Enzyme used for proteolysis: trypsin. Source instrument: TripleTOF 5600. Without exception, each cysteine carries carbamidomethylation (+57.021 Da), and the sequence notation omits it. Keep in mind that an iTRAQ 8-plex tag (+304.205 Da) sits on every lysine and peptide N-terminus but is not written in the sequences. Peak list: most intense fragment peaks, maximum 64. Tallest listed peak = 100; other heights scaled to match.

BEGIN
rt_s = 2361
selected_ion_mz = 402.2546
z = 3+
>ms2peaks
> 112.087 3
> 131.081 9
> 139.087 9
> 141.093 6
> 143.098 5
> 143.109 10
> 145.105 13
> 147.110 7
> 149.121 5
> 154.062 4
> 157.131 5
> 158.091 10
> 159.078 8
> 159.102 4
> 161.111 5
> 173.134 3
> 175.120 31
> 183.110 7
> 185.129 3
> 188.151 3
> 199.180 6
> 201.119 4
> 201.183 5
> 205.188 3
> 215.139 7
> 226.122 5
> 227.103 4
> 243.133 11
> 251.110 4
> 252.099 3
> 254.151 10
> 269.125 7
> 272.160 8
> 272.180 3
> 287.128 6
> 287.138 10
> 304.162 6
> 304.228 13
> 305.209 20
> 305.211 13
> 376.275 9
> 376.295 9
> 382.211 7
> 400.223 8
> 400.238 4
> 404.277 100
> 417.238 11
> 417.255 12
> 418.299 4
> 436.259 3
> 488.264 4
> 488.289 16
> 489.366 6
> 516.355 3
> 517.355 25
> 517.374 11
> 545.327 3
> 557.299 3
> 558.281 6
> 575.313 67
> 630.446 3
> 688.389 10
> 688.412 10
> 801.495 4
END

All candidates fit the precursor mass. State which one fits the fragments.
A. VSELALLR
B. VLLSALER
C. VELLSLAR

B
b and y ion matches: 3 for A, 10 for B and 3 for C.

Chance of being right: 99%
Peaks accounted for: 112.09 R-NH3 immonium; 131.08 int SA-CO; 158.09 y1-NH3; 159.08 int SA; 175.12 y1; 185.13 int AL; 215.14 int LE-CO; 243.13 int LE; 254.15 int LSA-H2O; 272.16 int LSA; 287.14 y2-NH3; 304.16 y2; 305.21 intact tag; 400.22 y3-NH3; 404.28 b1; 417.24 y3; 488.29 y4; 489.37 a2; 517.37 b2; 557.30 y5-H2O; 558.28 y5-NH3; 575.31 y5; 630.45 b3; 688.39 y6; 801.50 y7